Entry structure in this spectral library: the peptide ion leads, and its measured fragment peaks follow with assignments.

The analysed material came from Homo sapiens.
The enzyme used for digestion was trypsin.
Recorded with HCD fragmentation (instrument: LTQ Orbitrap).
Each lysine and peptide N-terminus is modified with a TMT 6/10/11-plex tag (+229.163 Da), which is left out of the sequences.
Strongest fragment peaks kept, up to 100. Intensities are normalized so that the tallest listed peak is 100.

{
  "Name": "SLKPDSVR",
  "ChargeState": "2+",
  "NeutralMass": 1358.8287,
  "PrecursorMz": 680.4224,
  "peakList": [[110.071, 11], [112.087, 5, "immonium R-NH3"], [115.087, 3], [116.071, 3], [120.081, 8], [133.636, 3], [133.747, 3], [155.126, 6], [156.123, 4], [157.133, 7], [158.092, 8, "y1-NH3"], [158.129, 6], [159.113, 7, "int(SV-CO)"], [173.149, 5], [175.119, 60, "y1"], [175.156, 6], [186.153, 4], [187.108, 5, "int(SV)"], [188.159, 7], [229.167, 4], [230.170, 73, "whole tag"], [248.181, 6], [274.187, 7, "y2"], [289.208, 7, "a1"], [291.664, 4], [300.119, 3, "int(PDS)"], [305.661, 5], [313.243, 2], [317.202, 17, "b1"], [326.182, 2], [344.193, 4, "y3-NH3"], [361.220, 100, "y3"], [376.276, 4], [380.278, 3], [386.260, 3], [394.276, 9], [402.292, 5, "a2"], [430.287, 9, "b2"], [436.709, 14], [445.222, 3], [447.312, 5], [454.332, 3], [459.220, 3, "y4-NH3"], [471.350, 2, "int(LK)"], [473.256, 6], [499.815, 3], [500.316, 37, "b5++"], [500.738, 3], [543.831, 9, "b6++"], [556.274, 4, "y5-NH3"], [558.381, 4], [573.300, 18, "y5"], [579.369, 10], [582.320, 4], [593.363, 6, "b7++"], [594.351, 3], [601.868, 4], [602.369, 13], [610.317, 8], [629.418, 7], [630.420, 14], [633.425, 6], [650.406, 17], [659.411, 3], [663.399, 4], [665.417, 4], [671.415, 10, "precursor-H2O++"], [671.909, 31, "precursor-NH3++"], [683.428, 3, "int(LKPD)"], [759.550, 9, "a3"], [770.461, 3], [787.545, 20, "b3"], [841.498, 3], [842.498, 7], [844.509, 4], [872.411, 3], [913.534, 3, "y6-NH3"], [927.637, 2], [929.534, 3], [930.551, 5, "y6"], [998.629, 2], [999.624, 33, "b5"], [1027.602, 3], [1028.594, 4], [1043.646, 7, "y7"], [1045.609, 2], [1058.657, 3, "a6"], [1086.650, 6, "b6"], [1112.660, 3], [1113.648, 4], [1130.674, 14], [1141.677, 3], [1142.676, 5], [1157.727, 4], [1167.676, 3], [1183.700, 3], [1184.688, 15], [1185.691, 18], [1201.710, 33], [1202.712, 69]]
}
Estimated probability: 99%

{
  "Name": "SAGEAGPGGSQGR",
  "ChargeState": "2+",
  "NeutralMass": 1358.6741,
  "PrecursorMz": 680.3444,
  "peakList": [[112.087, 16, "immonium R-NH3"], [131.662, 14], [136.694, 15], [149.409, 14], [158.092, 26, "y1-NH3"], [171.231, 20], [171.345, 23], [171.359, 15], [171.369, 13], [171.381, 12], [171.399, 19], [171.492, 14], [173.172, 13], [175.119, 46, "y1"], [180.017, 12], [193.632, 13], [208.442, 13], [212.103, 18, "int(GPG)"], [227.428, 33], [230.170, 100, "whole tag"], [289.207, 30, "a1"], [317.203, 43, "b1"], [360.244, 15, "a2"], [386.784, 15], [427.193, 18, "int(PGGSQ)"], [435.915, 13], [443.273, 15], [445.261, 22, "b3"], [466.197, 13], [546.309, 20, "a4"], [574.304, 77, "b4"], [617.348, 16, "a5"], [641.301, 14, "y7-NH3"], [645.341, 53, "b5"], [658.328, 16, "y7"], [671.344, 15, "precursor-H2O++"], [671.835, 16, "precursor-NH3++"], [702.360, 66, "b6"], [715.349, 44, "y8"], [769.357, 17, "y9-NH3"], [786.387, 58, "y9"], [856.435, 20, "b8"], [942.574, 12], [972.444, 19, "y11"], [973.908, 13], [1043.489, 34, "y12"], [1130.521, 41], [1185.534, 20], [1201.556, 25], [1202.555, 65], [1204.558, 64], [1205.092, 13], [1205.568, 65], [1234.730, 15], [1299.229, 18]]
}
Estimated probability: 99%